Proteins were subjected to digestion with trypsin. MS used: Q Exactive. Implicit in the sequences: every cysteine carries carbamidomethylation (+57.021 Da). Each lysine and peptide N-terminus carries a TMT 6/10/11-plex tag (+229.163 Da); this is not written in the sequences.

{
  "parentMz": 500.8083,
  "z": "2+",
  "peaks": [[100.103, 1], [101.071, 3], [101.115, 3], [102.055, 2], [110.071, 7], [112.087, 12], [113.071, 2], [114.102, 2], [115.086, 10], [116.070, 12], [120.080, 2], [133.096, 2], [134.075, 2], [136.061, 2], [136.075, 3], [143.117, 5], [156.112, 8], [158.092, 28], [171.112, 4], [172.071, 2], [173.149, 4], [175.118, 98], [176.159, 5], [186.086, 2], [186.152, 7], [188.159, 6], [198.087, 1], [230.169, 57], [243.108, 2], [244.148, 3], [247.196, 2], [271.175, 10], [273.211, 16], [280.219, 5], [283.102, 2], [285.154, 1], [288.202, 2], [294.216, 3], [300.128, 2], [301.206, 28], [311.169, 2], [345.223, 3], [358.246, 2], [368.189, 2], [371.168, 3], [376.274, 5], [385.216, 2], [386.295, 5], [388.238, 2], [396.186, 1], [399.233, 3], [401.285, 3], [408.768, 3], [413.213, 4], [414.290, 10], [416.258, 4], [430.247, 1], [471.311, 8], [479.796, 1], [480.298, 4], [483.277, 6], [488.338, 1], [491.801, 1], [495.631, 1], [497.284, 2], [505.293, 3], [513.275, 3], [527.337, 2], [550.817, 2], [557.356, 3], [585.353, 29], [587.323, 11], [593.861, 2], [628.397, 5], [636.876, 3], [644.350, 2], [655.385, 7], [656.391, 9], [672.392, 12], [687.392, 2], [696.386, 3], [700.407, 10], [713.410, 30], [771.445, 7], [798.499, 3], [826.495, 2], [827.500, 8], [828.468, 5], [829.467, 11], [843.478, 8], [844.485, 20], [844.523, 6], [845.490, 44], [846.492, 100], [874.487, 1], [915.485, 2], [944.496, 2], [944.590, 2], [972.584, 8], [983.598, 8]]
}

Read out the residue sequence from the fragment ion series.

The 2+ precursor at m/z 500.8083 corresponds to a neutral mass of 999.602 Da.

y series read C-terminus first; origin at water plus a proton (19.018):
y1 175.118: +156.100 = R
y2 288.202: +113.084 = L/I
y3 345.223: +57.021 = G
y4 416.258: +71.035 = A
y6 587.323: +171.065 = a gap (could be G + N, in either order)
y7 700.407: +113.084 = L/I
End of the y ladder to MH+: 300.20 = A with the terminal +229.16

From the N-terminus, the b series, with one proton (1.007) as its origin:
b1 301.206: +300.199 = A with the terminal +229.16
b2 414.290: +113.084 = L/I
b3 471.311: +57.021 = G
b4 585.353: +114.042 = N
b5 656.391: +71.038 = A
b6 713.410: +57.019 = G
b7 826.495: +113.085 = L/I
Gap between the last b ion and the whole peptide (MH+, less water): 156.10 = R

The peptide in the match is AIGNAGLR, at 999.603 Da by calculation. Telling L from I takes more than these masses.

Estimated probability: 99%
Annotation: 112.087 -> imm(R-NH3) | 158.092 -> y1-NH3 | 175.118 -> y1 | 230.169 -> tag ion | 243.108 -> int. GNA | 271.175 -> y2-NH3 | 273.211 -> a1 | 285.154 -> int. IGN | 288.202 -> y2 | 300.128 -> int. GNAG | 301.206 -> b1 | 345.223 -> y3 | 386.295 -> a2 | 399.233 -> y4-NH3 | 414.290 -> b2 | 416.258 -> y4 | 471.311 -> b3 | 491.801 -> prec-H2O²⁺ | 513.275 -> y5-NH3 | 557.356 -> a4 | 585.353 -> b4 | 587.323 -> y6 | 628.397 -> a5 | 656.391 -> b5 | 696.386 -> b6-NH3 | 700.407 -> y7 | 713.410 -> b6 | 798.499 -> a7 | 826.495 -> b7